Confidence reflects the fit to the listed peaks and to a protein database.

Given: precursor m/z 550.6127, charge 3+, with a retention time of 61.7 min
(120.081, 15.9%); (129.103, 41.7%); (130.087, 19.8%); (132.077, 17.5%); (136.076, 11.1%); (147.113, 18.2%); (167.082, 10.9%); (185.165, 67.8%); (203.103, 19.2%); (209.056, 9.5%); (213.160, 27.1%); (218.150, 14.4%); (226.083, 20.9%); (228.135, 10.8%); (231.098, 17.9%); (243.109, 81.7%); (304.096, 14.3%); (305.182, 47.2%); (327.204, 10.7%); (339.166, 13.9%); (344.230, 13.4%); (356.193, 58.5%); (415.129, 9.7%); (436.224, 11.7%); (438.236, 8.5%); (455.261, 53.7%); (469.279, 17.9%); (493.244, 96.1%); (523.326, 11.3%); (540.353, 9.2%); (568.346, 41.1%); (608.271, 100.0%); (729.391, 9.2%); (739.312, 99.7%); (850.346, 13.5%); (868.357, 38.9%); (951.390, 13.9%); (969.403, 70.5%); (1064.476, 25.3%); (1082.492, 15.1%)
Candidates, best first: {"VINQLLTEMDGMSAK": 0.99}
Mods: none
Elemental formula: C69H120N18O24S2
Theoretical neutral mass: 1648.8164 Da
Error: -0.1 ppm
Share of listed intensity explained: 88%
Backbone bonds with an ion: 13 of 14
Protein's organism: Schistosoma mansoni
Order not fixed by the main ion series: V1-I2
Fragment annotation: 147.11: y1 +K; 218.15: y2 +A; 305.18: y3 +S; 436.22: y4 +M; 493.24: y5 +G; 608.27: y6 +D; 739.31: y7 +M; 868.36: y8 +E; 969.40: y9 +T; 1082.49: y10 +L; 213.16: b2 +VI; 327.20: b3 +N; 455.26: b4 +Q; 568.35: b5 +L; 129.10: y1-H2O; 130.09: y1-NH3; 850.35: y8-H2O; 951.39: y9-H2O; 1064.48: y10-H2O; 438.24: b4-NH3; 185.17: a2; 540.35: a5; 203.10: TE-CO internal; 228.14: IN internal; 231.10: TE internal; 243.11: NQ internal; 304.10: MDG internal; 356.19: INQ internal; 469.28: INQL internal

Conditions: The sample was sourced from Schistosoma mansoni. Conditions of this sample: material: esophageal fragment; time: adult, 45 days after mouse infection. Proteolysis was carried out with trypsin.